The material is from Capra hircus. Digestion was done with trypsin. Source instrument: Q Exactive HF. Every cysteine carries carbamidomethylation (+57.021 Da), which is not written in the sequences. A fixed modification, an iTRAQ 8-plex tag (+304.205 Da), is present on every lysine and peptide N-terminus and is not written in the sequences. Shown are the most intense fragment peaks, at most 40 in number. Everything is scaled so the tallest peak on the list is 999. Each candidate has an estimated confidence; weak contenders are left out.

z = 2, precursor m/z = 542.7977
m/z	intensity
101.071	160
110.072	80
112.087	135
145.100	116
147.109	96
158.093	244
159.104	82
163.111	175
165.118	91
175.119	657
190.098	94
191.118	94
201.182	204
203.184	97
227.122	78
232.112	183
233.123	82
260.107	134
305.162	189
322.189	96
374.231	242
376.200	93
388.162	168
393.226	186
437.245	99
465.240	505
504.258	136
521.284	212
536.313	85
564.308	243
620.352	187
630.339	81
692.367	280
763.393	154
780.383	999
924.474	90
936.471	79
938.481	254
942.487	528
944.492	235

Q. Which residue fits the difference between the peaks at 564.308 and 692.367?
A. Peak-to-peak difference 128.059; matches glutamine (Q), residue mass 128.059.

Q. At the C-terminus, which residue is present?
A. Arginine (R)

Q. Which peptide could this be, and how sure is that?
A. MAGQAFR [95%]

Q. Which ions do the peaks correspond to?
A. 101.071: Q immonium; 112.087: R-NH3 immonium; 158.093: y_1-NH3; 175.119: y_1; 305.162: y_2-NH3; 322.189: y_2; 376.200: y_3-NH3; 393.226: y_3; 504.258: y_4-NH3; 521.284: y_4; 536.313: a_3; 564.308: b_3; 692.367: b_4; 763.393: b_5

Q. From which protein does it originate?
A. 10 kDa heat shock protein, mitochondrial (HSPE1, A0A8C2NRB8), residues 1 to 7.